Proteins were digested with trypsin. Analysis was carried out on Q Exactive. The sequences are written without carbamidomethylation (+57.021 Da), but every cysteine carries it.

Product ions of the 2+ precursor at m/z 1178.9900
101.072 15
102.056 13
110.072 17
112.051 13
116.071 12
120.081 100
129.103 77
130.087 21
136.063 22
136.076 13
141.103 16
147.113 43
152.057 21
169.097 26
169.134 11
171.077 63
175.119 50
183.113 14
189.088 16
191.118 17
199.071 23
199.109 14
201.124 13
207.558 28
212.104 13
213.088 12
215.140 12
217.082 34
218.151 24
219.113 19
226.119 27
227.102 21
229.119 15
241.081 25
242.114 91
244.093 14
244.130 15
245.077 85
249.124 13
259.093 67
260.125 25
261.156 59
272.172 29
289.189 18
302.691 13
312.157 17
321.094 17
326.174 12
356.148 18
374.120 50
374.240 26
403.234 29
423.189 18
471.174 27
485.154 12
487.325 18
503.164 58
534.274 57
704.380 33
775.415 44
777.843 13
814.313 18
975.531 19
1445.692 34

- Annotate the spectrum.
  102.056: immonium E, 129.103: y_1-H2O, 130.087: y_1-NH3, 147.113: y_1, 201.124: y_2-NH3, 217.082: a_2, 218.151: y_2, 245.077: b_2, 289.189: y_3, 356.148: internal EPE, 374.120: b_3, 403.234: y_4, 471.174: internal PEED, 485.154: b_4-H2O, 503.164: b_4, 534.274: y_5, 704.380: y_7, 775.415: y_8, 814.313: b_7-H3PO4, 975.531: y_10, 1445.692: y_14

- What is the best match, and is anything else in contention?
  1. DEEEIS[Phospho]EPEEDSIAGIMNAAK, 0.99

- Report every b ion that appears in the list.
  b2, b3 and b4.

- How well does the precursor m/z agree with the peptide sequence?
  m/z calculated: 1178.9905. Resulting error: -0.5 ppm.

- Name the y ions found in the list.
  y1, y2, y3, y4, y5, y7, y8, y10 and y14.